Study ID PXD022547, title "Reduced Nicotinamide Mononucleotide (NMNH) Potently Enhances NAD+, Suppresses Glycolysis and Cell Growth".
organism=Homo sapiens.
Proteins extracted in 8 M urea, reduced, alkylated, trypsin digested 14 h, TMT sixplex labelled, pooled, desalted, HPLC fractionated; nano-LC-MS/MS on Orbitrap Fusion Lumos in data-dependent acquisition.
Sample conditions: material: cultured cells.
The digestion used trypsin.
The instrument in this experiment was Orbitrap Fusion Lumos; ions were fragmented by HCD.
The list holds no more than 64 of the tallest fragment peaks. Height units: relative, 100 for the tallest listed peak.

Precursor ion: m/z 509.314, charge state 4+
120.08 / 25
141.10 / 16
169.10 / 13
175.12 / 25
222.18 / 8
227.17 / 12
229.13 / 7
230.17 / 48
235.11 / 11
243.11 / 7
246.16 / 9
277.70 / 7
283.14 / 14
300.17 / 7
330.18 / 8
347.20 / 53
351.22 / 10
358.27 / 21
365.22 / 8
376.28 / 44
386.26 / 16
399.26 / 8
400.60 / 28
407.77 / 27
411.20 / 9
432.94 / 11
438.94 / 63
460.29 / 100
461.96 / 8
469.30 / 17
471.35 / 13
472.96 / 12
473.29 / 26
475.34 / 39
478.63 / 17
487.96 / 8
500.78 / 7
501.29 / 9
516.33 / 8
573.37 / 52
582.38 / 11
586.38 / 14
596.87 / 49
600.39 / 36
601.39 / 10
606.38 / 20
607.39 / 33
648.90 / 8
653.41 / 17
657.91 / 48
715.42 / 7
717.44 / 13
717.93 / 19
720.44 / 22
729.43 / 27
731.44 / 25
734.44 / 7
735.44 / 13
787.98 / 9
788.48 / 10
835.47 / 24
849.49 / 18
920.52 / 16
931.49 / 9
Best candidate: K(+229.16)IEEIK(+229.16)DFLLTAR
How sure: 98%
PTMs: a TMT 6/10/11-plex tag on K1 and a TMT 6/10/11-plex tag on K6; Molecular formula: C88[13C]8H162N20[15N]2O25; Explained intensity: 63%; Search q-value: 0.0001; Source protein: Large ribosomal subunit protein eL38 (RPL38, P63173); Species: Homo sapiens; Observed mass: 2033.227 Da; Order not fixed by the main ion series: K1-I2
Annotated peaks:
120.08 / 25 [imm. F]
141.10 / 16 [unassigned]
169.10 / 13 [unassigned]
175.12 / 25 [y1]
222.18 / 8 [unassigned]
227.17 / 12 [b2-H2O 2+]
229.13 / 7 [y2-NH3]
230.17 / 48 [tag ion]
235.11 / 11 [unassigned]
243.11 / 7 [unassigned]
246.16 / 9 [y2]
277.70 / 7 [unassigned]
283.14 / 14 [unassigned]
300.17 / 7 [unassigned]
330.18 / 8 [y3-NH3]
347.20 / 53 [y3]
351.22 / 10 [unassigned]
358.27 / 21 [unassigned]
365.22 / 8 [b4 2+]
376.28 / 44 [unassigned]
386.26 / 16 [unassigned]
399.26 / 8 [unassigned]
400.60 / 28 [b6 3+]
407.77 / 27 [unassigned]
411.20 / 9 [unassigned]
432.94 / 11 [unassigned]
438.94 / 63 [b7 3+]
460.29 / 100 [y4]
461.96 / 8 [unassigned]
469.30 / 17 [unassigned]
471.35 / 13 [b2]
472.96 / 12 [unassigned]
473.29 / 26 [K(+229.16)D internal]
475.34 / 39 [unassigned]
478.63 / 17 [unassigned]
487.96 / 8 [b8 3+]
500.78 / 7 [unassigned]
501.29 / 9 [unassigned]
516.33 / 8 [unassigned]
573.37 / 52 [y5]
582.38 / 11 [b3-H2O]
586.38 / 14 [IK(+229.16)D internal]
596.87 / 49 [y8 2+]
600.39 / 36 [b3]
601.39 / 10 [unassigned]
606.38 / 20 [unassigned]
607.39 / 33 [unassigned]
648.90 / 8 [b7-H2O 2+]
653.41 / 17 [y9 2+]
657.91 / 48 [b7 2+]
715.42 / 7 [EIK(+229.16)D internal]
717.44 / 13 [unassigned]
717.93 / 19 [y10 2+]
720.44 / 22 [y6]
729.43 / 27 [b4]
731.44 / 25 [b8 2+]
734.44 / 7 [unassigned]
735.44 / 13 [unassigned]
787.98 / 9 [b9 2+]
788.48 / 10 [b9 2+ isotope]
835.47 / 24 [y7]
849.49 / 18 [unassigned]
920.52 / 16 [unassigned]
931.49 / 9 [unassigned]